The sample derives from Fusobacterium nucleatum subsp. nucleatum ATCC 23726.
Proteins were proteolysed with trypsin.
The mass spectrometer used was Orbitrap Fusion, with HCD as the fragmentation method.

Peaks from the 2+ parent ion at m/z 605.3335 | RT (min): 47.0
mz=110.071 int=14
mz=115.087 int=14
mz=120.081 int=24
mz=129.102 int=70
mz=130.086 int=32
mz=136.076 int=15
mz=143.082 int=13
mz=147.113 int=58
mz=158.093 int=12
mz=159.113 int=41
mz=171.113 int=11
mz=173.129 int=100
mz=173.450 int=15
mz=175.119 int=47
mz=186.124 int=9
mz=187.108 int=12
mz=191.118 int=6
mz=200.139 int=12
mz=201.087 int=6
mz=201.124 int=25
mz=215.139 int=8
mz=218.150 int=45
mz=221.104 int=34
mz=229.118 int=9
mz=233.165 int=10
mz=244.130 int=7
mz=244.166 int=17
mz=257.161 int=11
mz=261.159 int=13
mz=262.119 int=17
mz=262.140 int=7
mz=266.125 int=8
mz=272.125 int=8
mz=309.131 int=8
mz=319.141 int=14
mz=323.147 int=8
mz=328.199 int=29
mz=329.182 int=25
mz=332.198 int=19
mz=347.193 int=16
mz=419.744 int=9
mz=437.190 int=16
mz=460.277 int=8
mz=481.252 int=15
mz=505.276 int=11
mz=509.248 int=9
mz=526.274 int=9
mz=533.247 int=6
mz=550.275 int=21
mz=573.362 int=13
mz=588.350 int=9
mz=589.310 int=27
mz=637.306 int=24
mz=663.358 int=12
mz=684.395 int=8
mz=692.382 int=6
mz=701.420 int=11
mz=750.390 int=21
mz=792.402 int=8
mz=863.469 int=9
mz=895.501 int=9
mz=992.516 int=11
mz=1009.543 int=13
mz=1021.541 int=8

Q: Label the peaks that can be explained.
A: immonium H at 110.071; y1-H2O+ at 129.102; y1-NH3+ at 130.086; y1+ at 147.113; a2+ at 173.129; y2-H2O+ at 200.139; int(EA) at 201.087; b2+ at 201.124; y2+ at 218.150; int(HQ) at 266.125; int(NGH) at 309.131; int(GHQ) at 323.147; y3-H2O+ at 329.182; y3+ at 347.193; y7++ at 419.744; int(NGHQ) at 437.190; y4+ at 460.277; a5+ at 481.252; y9++ at 505.276; b5+ at 509.248; y5+ at 573.362; b6+ at 637.306; y6-NH3+ at 684.395; y6+ at 701.420; b7+ at 750.390; b8+ at 863.469; y8+ at 895.501; b9+ at 992.516; y9+ at 1009.543

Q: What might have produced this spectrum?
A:
1. SINGHQLIEAK	0.99

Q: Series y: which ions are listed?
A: y1, y2, y3, y4, y5, y6, y7, y8 and y9.

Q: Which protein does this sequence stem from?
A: Metallo-beta-lactamase domain protein (HMPREF0397_1186, D5RDA1), residues 118 to 128.

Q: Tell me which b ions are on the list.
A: b2, b5, b6, b7, b8 and b9.

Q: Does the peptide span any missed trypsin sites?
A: No missed cleavages.